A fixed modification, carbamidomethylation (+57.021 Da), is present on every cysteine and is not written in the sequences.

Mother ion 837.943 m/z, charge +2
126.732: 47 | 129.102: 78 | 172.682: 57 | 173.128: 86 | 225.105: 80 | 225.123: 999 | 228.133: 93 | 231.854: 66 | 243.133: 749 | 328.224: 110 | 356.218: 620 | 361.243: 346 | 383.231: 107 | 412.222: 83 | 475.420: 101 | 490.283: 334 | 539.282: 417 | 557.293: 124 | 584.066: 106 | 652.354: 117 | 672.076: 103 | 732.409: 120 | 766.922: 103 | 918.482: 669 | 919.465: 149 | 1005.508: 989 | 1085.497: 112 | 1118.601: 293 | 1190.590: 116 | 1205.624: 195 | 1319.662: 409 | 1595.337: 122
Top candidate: (+42.01)-SILNSLSGEELETLK [secure, 99%]
Modifications: acetylation on the N-terminus; Explained intensity: 82%; Backbone bonds with an ion: 9 of 14; Precursor neutral mass: 1673.871 Da
Interpreted peaks:
361.243  y3
490.283  y4
732.409  y6
918.482  y8
1005.508  y9
1118.601  y10
1205.624  y11
1319.662  y12
243.133  b2
356.218  b3
557.293  b5
129.102  y1-H2O
225.123  b2-H2O
539.282  b5-H2O
652.354  b6-H2O
328.224  a3
228.133  internal-LN

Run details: In terms of species, the sample is from Homo sapiens. Proteolysis: trypsin. Fragmentation was done with HCD.